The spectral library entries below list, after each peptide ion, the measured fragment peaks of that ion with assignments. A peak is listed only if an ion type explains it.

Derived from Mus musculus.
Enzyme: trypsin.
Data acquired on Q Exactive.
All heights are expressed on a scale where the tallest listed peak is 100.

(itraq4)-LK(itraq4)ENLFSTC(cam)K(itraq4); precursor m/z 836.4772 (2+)
-----
120.081   15 immonium F
133.043   11 immonium C(cam)
145.108   62 cleaved tag
230.196   9 a1
258.193   10 b1
291.215   100 y1
451.246   23 y2
530.391   17 b2
552.294   18 y3
629.376   10 int K(itraq4)ENL
639.324   21 y4
659.436   14 b3
773.478   35 b4
786.392   14 y5
858.566   12 a5
886.561   21 b5
1005.633   9 a6
1033.630   7 b6
1142.562   11 y8
-----
Assignment confidence: 0.99